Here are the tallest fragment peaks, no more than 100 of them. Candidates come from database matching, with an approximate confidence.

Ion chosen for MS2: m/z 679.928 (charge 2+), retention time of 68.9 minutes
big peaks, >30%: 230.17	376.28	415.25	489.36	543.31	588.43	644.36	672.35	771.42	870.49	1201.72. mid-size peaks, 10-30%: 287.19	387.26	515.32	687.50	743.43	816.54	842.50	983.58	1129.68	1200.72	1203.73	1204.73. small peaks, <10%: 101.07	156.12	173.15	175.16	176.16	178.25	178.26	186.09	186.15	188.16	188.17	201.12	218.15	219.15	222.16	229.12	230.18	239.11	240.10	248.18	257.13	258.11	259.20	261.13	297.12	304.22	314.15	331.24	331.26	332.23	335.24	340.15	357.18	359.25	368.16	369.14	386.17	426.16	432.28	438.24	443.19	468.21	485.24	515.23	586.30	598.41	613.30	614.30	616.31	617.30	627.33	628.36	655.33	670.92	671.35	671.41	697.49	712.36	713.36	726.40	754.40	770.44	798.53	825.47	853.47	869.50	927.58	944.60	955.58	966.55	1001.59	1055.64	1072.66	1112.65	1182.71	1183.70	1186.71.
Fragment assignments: 376.28 [y1], 489.36 [y2], 588.43 [y3], 687.50 [y4], 816.54 [y5], 944.60 [y6], 1072.66 [y7], 287.19 [b1], 415.25 [b2], 543.31 [b3], 672.35 [b4], 771.42 [b5], 870.49 [b6], 983.58 [b7], 359.25 [y1-17], 798.53 [y5-18], 927.58 [y6-17], 1055.64 [y7-17], 655.33 [b4-17], 754.40 [b5-17], 853.47 [b6-17], 966.55 [b7-17], 259.20 [a1], 387.26 [a2], 515.32 [a3], 644.36 [a4], 743.43 [a5], 842.50 [a6], 955.58 [a7], 670.92 [parent-18^2], 671.41 [parent-17^2], 201.12 [EV-28 internal], 229.12 [EV internal], 240.10 [QE-18 internal], 257.13 [QQ internal], 258.11 [QE internal], 357.18 [QEV internal], 368.16 [QQE-18 internal], 386.17 [QQE internal], 485.24 [QQEV internal], 101.07 [immonium Q], 230.17 [tag ion]
Proposed peptide: [TMT6plex]-GQQEVVIK[TMT6plex] (confidence 99%)
Mods: a TMT 6/10/11-plex tag on the N-terminus and a TMT 6/10/11-plex tag on K8
Molecular formula: C55[13C]8H109N13[15N]2O17
Calculated monoisotopic mass: 1357.8335 Da
Matched intensity: 75%
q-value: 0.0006
Neutral mass: 1357.841 Da
Order not fixed by the main ion series: none

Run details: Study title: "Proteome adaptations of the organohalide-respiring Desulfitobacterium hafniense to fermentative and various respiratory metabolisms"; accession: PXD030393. Sample organism: Desulfitobacterium hafniense DCB-2. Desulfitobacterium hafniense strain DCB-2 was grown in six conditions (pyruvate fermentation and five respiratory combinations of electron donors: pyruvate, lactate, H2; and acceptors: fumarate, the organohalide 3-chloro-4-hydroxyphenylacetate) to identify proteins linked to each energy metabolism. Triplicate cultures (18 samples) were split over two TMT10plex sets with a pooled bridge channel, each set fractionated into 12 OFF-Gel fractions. Conditions of this sample: strain: DCB-2; material: cells; extract: OFF-Gel peptide fraction; fraction: 06. Enzymatic digestion was performed using trypsin. Acquisition: HCD on Orbitrap Fusion Lumos.